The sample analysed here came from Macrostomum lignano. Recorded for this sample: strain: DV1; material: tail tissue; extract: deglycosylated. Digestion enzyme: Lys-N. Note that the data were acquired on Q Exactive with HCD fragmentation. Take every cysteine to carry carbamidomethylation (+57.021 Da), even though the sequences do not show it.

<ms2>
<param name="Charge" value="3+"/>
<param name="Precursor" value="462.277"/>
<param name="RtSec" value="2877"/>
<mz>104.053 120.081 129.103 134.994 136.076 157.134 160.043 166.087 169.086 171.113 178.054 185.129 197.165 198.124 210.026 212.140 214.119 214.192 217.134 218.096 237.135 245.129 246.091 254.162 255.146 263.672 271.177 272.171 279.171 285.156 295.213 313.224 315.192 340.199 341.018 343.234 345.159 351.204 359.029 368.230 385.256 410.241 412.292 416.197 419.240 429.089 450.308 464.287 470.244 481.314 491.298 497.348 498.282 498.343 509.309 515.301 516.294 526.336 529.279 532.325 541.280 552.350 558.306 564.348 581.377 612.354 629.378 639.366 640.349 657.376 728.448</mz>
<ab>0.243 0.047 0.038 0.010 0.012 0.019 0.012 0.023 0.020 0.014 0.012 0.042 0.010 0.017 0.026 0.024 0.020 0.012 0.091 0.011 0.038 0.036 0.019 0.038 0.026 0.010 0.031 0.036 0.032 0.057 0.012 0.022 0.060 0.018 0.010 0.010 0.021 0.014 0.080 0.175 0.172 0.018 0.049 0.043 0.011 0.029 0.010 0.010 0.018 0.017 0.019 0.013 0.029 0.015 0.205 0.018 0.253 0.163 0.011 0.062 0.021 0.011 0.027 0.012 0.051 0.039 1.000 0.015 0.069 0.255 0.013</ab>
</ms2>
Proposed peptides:
1) KLAVNMVPFPRL [secure]
Intensity explained: 76%
Cleavages seen: 7 of 11
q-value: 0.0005
Neutral mass: 1383.809 Da
Cleavage: one end was not made by the enzyme
Order not fixed by the main ion series: K1-A3, P10-L12
Matched peaks: M immonium at 104.053, F immonium at 120.081, internal-LA-CO at 157.134, internal-AV at 171.113, internal-LA at 185.129, internal-VN at 214.119, a2 at 214.192, internal-PF-CO at 217.134, internal-NM-CO at 218.096, internal-PF at 245.129, internal-NM at 246.091, internal-PR at 254.162, b5++ at 263.672, y2-NH3 at 271.177, internal-AVN at 285.156, b3-H2O at 295.213, b3 at 313.224, y5++ at 315.192, internal-VNM at 345.159, y3-NH3 at 368.230, y3 at 385.256, b4 at 412.292, internal-AVNM at 416.197, internal-PFPR at 498.282, a5 at 498.343, b5-NH3 at 509.309, y4-NH3 at 515.301, b5 at 526.336, y4 at 532.325, y5-NH3 at 612.354, y5 at 629.378, b6-H2O at 639.366, b6-NH3 at 640.349, b6 at 657.376, y6 at 728.448